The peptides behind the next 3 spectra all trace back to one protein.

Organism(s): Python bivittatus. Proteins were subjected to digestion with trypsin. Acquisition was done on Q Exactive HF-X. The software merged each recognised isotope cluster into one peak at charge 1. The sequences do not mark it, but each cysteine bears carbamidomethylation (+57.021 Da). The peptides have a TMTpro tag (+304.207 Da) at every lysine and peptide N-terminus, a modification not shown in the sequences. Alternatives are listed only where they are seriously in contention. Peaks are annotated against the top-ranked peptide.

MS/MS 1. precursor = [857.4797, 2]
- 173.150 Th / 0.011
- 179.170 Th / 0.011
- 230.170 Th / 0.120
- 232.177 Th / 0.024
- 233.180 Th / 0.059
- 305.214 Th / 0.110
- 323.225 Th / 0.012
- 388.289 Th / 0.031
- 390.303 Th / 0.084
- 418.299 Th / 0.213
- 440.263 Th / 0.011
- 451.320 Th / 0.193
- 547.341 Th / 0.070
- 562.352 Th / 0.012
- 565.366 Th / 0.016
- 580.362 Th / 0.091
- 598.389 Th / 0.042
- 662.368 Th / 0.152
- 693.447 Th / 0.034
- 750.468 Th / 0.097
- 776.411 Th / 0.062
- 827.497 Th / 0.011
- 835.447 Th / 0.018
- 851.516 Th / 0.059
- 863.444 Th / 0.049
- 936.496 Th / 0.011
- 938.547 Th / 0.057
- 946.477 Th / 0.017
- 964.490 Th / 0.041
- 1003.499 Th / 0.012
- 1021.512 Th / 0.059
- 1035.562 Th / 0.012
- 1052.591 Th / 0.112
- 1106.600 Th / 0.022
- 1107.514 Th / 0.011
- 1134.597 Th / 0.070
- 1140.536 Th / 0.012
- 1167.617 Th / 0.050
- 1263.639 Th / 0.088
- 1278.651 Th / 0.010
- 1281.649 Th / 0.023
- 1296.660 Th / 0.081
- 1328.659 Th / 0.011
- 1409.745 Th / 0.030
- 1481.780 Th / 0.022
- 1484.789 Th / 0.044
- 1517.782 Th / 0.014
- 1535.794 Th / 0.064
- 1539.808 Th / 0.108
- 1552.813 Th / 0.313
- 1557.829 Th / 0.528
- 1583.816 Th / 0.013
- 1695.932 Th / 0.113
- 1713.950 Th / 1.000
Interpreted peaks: y1 (451.32), y2 (580.36), y3 (693.45), y4 (750.47), y5 (851.52), y6 (938.55), y7 (1052.59), y8 (1167.62), y9 (1296.66), b1 (418.30), b2 (547.34), b3 (662.37), b4 (776.41), b5 (863.44), b6 (964.49), b7 (1021.51), b8 (1134.60), b9 (1263.64), y2-H2O (562.35), y7-NH3 (1035.56), y9-H2O (1278.65), b6-H2O (946.48), b7-H2O (1003.50), a1 (390.30), a5 (835.45), a6 (936.50), a8 (1106.60), prec (1713.95), whole tag (305.21)
Sequence: IEDNSTGLEK, very high, 99%

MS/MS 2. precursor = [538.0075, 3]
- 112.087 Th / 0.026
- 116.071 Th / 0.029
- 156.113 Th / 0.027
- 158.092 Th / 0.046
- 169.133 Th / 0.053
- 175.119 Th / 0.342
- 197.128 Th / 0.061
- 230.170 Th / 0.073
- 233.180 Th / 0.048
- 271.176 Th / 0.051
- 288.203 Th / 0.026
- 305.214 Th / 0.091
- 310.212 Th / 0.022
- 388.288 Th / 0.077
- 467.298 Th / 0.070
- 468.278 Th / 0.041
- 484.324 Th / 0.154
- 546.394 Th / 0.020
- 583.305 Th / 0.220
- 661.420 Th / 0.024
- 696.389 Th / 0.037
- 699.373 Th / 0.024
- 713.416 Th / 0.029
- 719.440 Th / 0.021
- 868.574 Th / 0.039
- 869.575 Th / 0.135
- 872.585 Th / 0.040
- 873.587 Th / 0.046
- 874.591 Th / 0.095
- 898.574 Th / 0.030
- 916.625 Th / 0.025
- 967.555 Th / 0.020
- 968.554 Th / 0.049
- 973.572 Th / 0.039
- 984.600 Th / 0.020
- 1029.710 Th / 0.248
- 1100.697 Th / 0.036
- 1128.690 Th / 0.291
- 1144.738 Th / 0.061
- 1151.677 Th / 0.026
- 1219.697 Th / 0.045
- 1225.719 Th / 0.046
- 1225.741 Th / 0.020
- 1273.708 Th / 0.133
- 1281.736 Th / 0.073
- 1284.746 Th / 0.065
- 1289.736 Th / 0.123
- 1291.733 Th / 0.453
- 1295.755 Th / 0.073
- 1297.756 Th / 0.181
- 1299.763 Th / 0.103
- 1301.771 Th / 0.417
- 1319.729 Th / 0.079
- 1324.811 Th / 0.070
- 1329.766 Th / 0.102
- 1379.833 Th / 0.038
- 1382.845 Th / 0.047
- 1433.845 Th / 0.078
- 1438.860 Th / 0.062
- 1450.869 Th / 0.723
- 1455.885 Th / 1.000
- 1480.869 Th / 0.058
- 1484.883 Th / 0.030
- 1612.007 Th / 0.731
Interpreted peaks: y1 (175.12), y2 (288.20), y4 (484.32), y5 (916.63), y6 (1029.71), y7 (1144.74), b1 (468.28), b2 (583.31), b3 (696.39), b4 (1128.69), b5 (1225.74), b6 (1324.81), y1-NH3 (158.09), y2-NH3 (271.18), y4-NH3 (467.30), a4 (1100.70), prec (1612.01), int. PVL (310.21), int. DLK (661.42), R-NH3 immonium (112.09), whole tag (305.21)
Sequence: YDLKPVLR, very high, 99%

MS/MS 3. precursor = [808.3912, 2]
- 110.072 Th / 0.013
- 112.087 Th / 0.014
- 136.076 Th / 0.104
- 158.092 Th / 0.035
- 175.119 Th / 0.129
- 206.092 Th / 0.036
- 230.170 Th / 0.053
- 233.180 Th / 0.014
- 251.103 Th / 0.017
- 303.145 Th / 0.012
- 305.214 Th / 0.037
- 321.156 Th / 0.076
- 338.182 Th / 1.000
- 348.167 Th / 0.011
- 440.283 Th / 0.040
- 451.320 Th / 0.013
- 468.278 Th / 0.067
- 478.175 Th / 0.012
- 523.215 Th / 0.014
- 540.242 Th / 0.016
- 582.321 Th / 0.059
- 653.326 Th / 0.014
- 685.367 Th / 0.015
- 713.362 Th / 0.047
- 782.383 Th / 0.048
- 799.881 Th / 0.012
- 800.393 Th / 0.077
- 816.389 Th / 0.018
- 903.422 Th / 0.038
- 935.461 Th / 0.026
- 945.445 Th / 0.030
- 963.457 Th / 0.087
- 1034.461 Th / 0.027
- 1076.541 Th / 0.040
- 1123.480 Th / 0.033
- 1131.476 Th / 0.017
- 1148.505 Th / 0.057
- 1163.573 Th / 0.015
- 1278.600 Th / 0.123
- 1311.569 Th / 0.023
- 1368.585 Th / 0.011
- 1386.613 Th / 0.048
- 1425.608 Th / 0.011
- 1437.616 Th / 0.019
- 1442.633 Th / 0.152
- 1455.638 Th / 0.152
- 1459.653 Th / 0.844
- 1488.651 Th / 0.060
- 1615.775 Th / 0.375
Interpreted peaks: y1 (175.12), y2 (338.18), y4 (540.24), y5 (653.33), y6 (816.39), y7 (903.42), y8 (1034.46), y9 (1148.51), b1 (468.28), b2 (582.32), b3 (713.36), b4 (800.39), b5 (963.46), b6 (1076.54), b7 (1163.57), b8 (1278.60), y1-NH3 (158.09), y2-NH3 (321.16), y4-NH3 (523.22), y9-NH3 (1131.48), b4-H2O (782.38), b5-H2O (945.45), a1 (440.28), a3 (685.37), a5 (935.46), prec-NH3^2 (799.88), prec (1615.78), int. SY (251.10), R-NH3 immonium (112.09), Y immonium (136.08), whole tag (305.21)
Sequence: YNMSYISDYR, very high, 99%

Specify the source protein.
Leukocyte elastase inhibitor (LOC103051813, A0A9F5IG69).

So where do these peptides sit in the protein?
YNMSYISDYR (204-213), IEDNSTGLEK (236-245), YDLKPVLR (282-289).

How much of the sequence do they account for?
28 of 379 residues, which is 7%.